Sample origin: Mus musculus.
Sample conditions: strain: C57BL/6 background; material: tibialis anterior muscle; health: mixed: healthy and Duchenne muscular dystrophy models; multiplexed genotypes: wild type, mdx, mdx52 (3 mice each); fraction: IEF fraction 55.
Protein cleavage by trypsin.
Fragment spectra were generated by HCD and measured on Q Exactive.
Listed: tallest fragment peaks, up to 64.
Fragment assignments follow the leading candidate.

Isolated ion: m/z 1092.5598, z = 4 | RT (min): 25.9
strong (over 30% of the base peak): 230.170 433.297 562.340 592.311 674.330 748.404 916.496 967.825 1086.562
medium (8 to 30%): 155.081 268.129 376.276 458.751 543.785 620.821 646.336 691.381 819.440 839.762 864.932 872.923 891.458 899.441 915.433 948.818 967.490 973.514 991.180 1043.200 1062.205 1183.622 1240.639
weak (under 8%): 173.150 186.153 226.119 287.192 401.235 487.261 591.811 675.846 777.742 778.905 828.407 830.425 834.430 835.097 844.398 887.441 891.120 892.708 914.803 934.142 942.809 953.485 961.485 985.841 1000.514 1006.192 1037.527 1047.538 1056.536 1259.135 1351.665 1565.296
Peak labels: 155.081 is internal GP; 226.119 is internal GPA; 230.170 is whole tag; 268.129 is internal GPP(+15.99); 287.192 is b1; 376.276 is y1; 401.235 is b2; 433.297 is y2; 458.751 is y7^2; 487.261 is y8^2; 543.785 is y9^2; 562.340 is y3; 592.311 is y10^2; 620.821 is y11^2; 646.336 is a5; 674.330 is b5; 675.846 is y12-18^2; 691.381 is y4; 748.404 is y5; 778.905 is b12^2; 819.440 is y6; 834.430 is b20^3; 844.398 is b7; 864.932 is b14^2; 887.441 is a8; 891.120 is b22^3; 891.458 is b22^3 13C; 914.803 is b23^3; 915.433 is b8; 916.496 is y7; 967.490 is b25^3; 967.825 is b25^3 13C; 973.514 is y8; 1000.514 is b26^3; 1043.200 is b27^3; 1062.205 is b28^3; 1086.562 is y9; 1183.622 is y10; 1240.639 is y11; 1351.665 is y12-17
First choice: (+229.16)-GNSGEP(+15.99)GAP(+15.99)GNK(+229.16)GDTGAK(+229.16)GEP(+15.99)GATGVQGPP(+15.99)GPAGEEGK(+229.16)
Probability: 70%